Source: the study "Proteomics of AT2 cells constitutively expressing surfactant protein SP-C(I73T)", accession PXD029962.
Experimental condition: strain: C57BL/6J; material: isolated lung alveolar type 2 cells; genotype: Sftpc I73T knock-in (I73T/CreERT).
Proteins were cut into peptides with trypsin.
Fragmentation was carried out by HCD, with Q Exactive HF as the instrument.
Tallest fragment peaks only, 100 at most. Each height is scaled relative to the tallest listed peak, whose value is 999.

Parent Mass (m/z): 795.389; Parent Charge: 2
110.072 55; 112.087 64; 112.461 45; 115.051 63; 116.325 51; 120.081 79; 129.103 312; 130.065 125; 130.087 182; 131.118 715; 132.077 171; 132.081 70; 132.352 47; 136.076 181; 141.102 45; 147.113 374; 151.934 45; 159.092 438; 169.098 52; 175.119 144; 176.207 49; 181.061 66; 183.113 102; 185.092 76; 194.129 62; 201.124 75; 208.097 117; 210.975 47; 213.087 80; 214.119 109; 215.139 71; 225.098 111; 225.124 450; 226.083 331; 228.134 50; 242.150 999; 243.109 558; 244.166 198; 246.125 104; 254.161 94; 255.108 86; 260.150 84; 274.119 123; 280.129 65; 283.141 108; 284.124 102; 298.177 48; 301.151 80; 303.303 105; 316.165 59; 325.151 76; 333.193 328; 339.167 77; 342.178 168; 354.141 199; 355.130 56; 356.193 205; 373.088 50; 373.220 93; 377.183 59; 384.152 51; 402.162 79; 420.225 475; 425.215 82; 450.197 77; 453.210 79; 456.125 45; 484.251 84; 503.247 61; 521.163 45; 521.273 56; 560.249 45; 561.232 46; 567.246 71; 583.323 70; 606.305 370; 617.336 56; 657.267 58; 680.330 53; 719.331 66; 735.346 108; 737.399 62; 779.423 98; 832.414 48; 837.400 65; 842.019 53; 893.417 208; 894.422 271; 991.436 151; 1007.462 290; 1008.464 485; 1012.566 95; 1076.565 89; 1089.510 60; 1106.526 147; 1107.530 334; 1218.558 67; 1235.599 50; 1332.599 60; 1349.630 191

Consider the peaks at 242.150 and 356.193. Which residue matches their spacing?
The two peaks differ by 114.043; this matches asparagine (N), residue mass 114.043.

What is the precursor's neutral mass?
Take the m/z, subtract 1.00728, multiply what remains by 2, and you get 1588.763 Da.

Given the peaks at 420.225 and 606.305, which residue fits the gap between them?
The spacing comes out at 186.080. That corresponds to tryptophan (W), residue mass 186.079.

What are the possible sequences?
#1 LQNQVNGTEWSWK, 99%

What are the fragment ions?
147.113 → y_1
333.193 → y_2
420.225 → y_3
606.305 → y_4
735.346 → y_5
893.417 → y_7
1007.462 → y_8
1106.526 → y_9
242.150 → b_2
356.193 → b_3
484.251 → b_4
583.323 → b_5
129.103 → y_1-H2O
130.087 → y_1-NH3
316.165 → y_2-NH3
1089.510 → y_9-NH3
225.124 → b_2-NH3
339.167 → b_3-NH3
342.178 → internal NQV
402.162 → internal NGTE
159.092 → imm W
Probable co-eluting peptide: VNSVNPTVVLTDM(+15.99)GK (2+, m/z 795.41): b_2 214.119, b_3 301.151, y_5 567.246, y_6 680.330, y_10 1076.565